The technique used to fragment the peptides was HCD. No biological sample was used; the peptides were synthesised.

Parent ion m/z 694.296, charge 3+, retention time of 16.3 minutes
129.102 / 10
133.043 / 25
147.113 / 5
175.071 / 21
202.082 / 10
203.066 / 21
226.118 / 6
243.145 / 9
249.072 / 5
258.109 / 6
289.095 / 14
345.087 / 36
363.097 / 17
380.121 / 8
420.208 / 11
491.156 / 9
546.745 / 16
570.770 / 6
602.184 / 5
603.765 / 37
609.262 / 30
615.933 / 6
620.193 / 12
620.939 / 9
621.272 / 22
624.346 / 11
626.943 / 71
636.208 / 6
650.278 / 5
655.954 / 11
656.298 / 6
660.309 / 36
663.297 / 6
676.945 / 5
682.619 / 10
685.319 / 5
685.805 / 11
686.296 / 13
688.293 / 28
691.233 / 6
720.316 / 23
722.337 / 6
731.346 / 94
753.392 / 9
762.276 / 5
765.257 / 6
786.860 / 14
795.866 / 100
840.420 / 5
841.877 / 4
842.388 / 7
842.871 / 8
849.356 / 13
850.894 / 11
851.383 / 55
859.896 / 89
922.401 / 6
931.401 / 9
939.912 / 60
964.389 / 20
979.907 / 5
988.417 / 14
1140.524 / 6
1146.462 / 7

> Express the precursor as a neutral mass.
M = (m/z − 1.00728) × 3 = 2079.866 Da.

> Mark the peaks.
129.102,y1-H2O
133.043,imm. C(cam)
147.113,y1
175.071,a2
203.066,b2
243.145,int(NK)
258.109,int(QE)
289.095,int(C[+57.0215]Q)
345.087,b3-H2O
363.097,b3
420.208,y4
491.156,b4
546.745,y10 2+
602.184,b5-H2O
603.765,y11 2+
620.193,b5
626.943,y17 3+
655.954,y18 3+
660.309,y12 2+
663.297,y6
688.293,p-H2O 3+
691.233,b6
720.316,y7
722.337,y14-H2O 2+
731.346,y14 2+
762.276,b7
786.860,y15-H2O 2+
795.866,y15 2+
849.356,y8
850.894,y16-H2O 2+
851.383,y16-NH3 2+
859.896,y16 2+
931.401,y17-NH3 2+
939.912,y17 2+
964.389,y9

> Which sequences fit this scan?
DSC[+57.0215]QEAALNKDEGNESGEK
Probability correct: 99%